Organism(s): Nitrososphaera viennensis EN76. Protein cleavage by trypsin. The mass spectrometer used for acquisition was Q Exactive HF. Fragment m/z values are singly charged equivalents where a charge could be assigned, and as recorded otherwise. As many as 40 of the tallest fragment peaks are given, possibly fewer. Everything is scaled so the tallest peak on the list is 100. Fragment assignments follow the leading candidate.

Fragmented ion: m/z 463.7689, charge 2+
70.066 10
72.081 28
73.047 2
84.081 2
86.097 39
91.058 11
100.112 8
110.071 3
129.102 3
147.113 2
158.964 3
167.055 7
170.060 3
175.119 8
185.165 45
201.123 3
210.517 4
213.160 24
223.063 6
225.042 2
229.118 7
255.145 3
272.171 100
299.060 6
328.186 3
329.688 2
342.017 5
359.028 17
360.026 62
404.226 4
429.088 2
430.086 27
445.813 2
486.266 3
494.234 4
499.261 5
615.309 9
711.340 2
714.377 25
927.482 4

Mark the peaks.
y1 at 175.119; y2 at 272.171; y4 at 486.266; y5 at 615.309; y6 at 714.377; b2 at 213.160; y2-NH3 at 255.145; a2 at 185.165; int VE-CO at 201.123; int VE at 229.118; int VEV at 328.186; imm. P at 70.066; imm. V at 72.081; imm. L/I at 86.097

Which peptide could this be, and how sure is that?
1. VIVEVDPR, 99%